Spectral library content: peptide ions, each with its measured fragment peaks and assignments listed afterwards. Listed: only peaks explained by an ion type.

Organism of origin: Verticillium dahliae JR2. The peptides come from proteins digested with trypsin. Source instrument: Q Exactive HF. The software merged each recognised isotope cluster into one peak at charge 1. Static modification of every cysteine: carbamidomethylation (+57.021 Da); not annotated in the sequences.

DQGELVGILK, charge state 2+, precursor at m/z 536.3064
84.0452 10 E-H2O immonium
84.0815 10 K-NH3 immonium
86.0971 51 L/I immonium
88.0400 38 a(1)
102.0553 4 E immonium
129.1022 16 y(1)-H2O
130.0865 11 y(1)-NH3
147.1129 30 y(1)
171.1130 12 int(GI)
216.0983 6 a(2)
226.0823 18 b(2)-H2O
227.0661 45 b(2)-NH3
242.1850 5 y(2)-H2O
244.0931 47 b(2)
260.1974 50 y(2)
270.1809 17 int(LVG)
284.0861 5 b(3)-NH3
284.1952 5 int(GIL)
300.1552 14 int(GEL)
301.1143 18 b(3)
355.2682 11 y(3)-H2O
373.2821 5 y(3)
383.2645 12 int(LVGI)
413.1278 5 b(4)-NH3
430.1555 6 b(4)
430.3023 81 y(4)
529.3727 56 y(5)
642.4539 53 y(6)
771.4944 11 y(7)
828.5195 100 y(8)
939.5618 4 y(9)-NH3
ID confidence: very high, 99%